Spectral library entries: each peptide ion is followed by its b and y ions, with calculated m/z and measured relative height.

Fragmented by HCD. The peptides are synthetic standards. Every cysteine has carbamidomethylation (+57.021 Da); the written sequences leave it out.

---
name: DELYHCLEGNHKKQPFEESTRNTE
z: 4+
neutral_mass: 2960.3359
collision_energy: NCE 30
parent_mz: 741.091
ions:
  1209.538: 221  # y(10)
  965.417: 632  # y(8)
  868.735: 325  # y(21)(3+)
  836.374: 672  # y(7)
  815.038: 422  # b(20)(3+)
  814.380: 625  # y(20)(3+)
  768.694: 162  # y(19)(3+)
  752.344: 115  # b(18)(3+)
  733.350: 107  # y(12)(2+)
  709.330: 292  # b(17)(3+)
  707.332: 617  # y(6)
  666.316: 328  # b(16)(3+)
  634.642: 173  # y(16)(3+)
  620.300: 128  # y(5)
  617.293: 165  # b(15)(3+)
  605.273: 273  # y(10)(2+)
  249.108: 92  # y(2)
  245.077: 999  # b(2)
  148.060: 328  # y(1)

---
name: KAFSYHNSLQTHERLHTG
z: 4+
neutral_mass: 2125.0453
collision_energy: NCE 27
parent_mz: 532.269
ions:
  890.430: 67  # y(15)(2+)
  849.433: 25  # y(7)
  765.382: 73  # y(13)(2+)
  734.362: 30  # b(6)
  712.374: 60  # y(6)
  696.853: 511  # y(12)(2+)
  666.657: 999  # y(17)(3+)
  650.662: 154  # b(16)(3+)
  642.978: 568  # y(16)(3+)
  639.831: 229  # y(11)(2+)
  639.317: 45  # b(11)(2+)
  604.976: 38  # b(15)(3+)
  597.303: 142  # b(5)
  596.315: 95  # y(10)(2+)
  593.956: 184  # y(15)(3+)
  588.793: 42  # b(10)(2+)
  583.331: 36  # y(5)
  567.281: 33  # b(14)(3+)
  564.945: 38  # y(14)(3+)
  539.773: 53  # y(9)(2+)
  524.764: 50  # b(9)(2+)
  510.590: 162  # y(13)(3+)
  475.744: 31  # y(8)(2+)
  468.222: 143  # b(8)(2+)
  424.706: 127  # b(7)(2+)
  367.685: 198  # b(6)(2+)
  314.146: 33  # y(3)
  200.139: 28  # b(2)
  177.087: 195  # y(2)

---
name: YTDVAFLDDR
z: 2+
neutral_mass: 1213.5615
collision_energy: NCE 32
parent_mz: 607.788
ions:
  1051.505: 225  # y(9)
  950.458: 777  # y(8)
  835.431: 334  # y(7)
  736.362: 999  # y(6)
  697.319: 8  # b(6)
  665.325: 579  # y(5)
  550.251: 31  # b(5)
  518.257: 201  # y(4)
  479.214: 53  # b(4)
  405.173: 121  # y(3)
  380.145: 467  # b(3)
  368.685: 4  # y(6)(2+)
  290.146: 466  # y(2)
  265.118: 264  # b(2)
  175.119: 239  # y(1)

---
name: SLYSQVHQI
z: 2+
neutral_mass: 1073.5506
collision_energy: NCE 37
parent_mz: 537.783
ions:
  874.442: 332  # y(7)
  711.378: 528  # y(6)
  624.346: 96  # y(5)
  496.288: 212  # y(4)
  451.219: 13  # b(4)
  397.219: 999  # y(3)
  364.187: 36  # b(3)
  260.160: 171  # y(2)
  201.123: 524  # b(2)
  132.102: 54  # y(1)

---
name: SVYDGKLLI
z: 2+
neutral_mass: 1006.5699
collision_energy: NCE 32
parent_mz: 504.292
ions:
  876.483: 152  # b(8)
  821.477: 933  # y(7)
  763.398: 134  # b(7)
  658.413: 880  # y(6)
  543.386: 233  # y(5)
  411.242: 165  # y(7)(2+)
  245.186: 99  # y(2)
  187.108: 999  # b(2)
  132.102: 645  # y(1)

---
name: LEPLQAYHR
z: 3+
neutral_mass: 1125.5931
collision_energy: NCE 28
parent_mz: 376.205
ions:
  787.421: 394  # y(6)
  674.337: 999  # y(5)
  581.329: 2  # b(5)
  546.278: 617  # y(4)
  507.262: 6  # y(8)(2+)
  475.241: 244  # y(3)
  453.271: 7  # b(4)
  442.741: 660  # y(7)(2+)
  394.214: 190  # y(6)(2+)
  337.672: 71  # y(5)(2+)
  312.178: 170  # y(2)
  273.643: 19  # y(4)(2+)
  243.134: 367  # b(2)
  238.124: 14  # y(3)(2+)
  175.119: 194  # y(1)
  156.593: 15  # y(2)(2+)

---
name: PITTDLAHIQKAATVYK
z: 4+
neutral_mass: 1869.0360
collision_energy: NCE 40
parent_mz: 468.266
ions:
  1021.604: 76  # y(9)
  908.520: 134  # y(8)
  830.457: 51  # y(15)(2+)
  780.461: 135  # y(7)
  729.409: 46  # y(13)(2+)
  712.388: 39  # b(7)
  671.896: 76  # y(12)(2+)
  652.366: 220  # y(6)
  641.350: 42  # b(6)
  615.354: 79  # y(11)(2+)
  581.329: 243  # y(5)
  579.835: 163  # y(10)(2+)
  575.317: 35  # b(16)(3+)
  528.266: 246  # b(5)
  511.306: 132  # y(9)(2+)
  510.292: 220  # y(4)
  481.769: 45  # b(9)(2+)
  425.227: 72  # b(8)(2+)
  409.245: 113  # y(3)
  312.192: 129  # b(3)
  310.176: 999  # y(2)
  211.144: 480  # b(2)
  147.113: 865  # y(1)

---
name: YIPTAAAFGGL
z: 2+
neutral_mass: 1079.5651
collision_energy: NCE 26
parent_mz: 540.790
ions:
  949.478: 223  # b(10)
  892.456: 112  # b(9)
  835.435: 163  # b(8)
  804.425: 782  # y(9)
  688.366: 331  # b(7)
  617.329: 529  # b(6)
  535.287: 155  # y(6)
  464.250: 399  # y(5)
  393.213: 558  # y(4)
  277.155: 547  # b(2)
  246.145: 734  # y(3)
  189.123: 780  # y(2)
  132.102: 999  # y(1)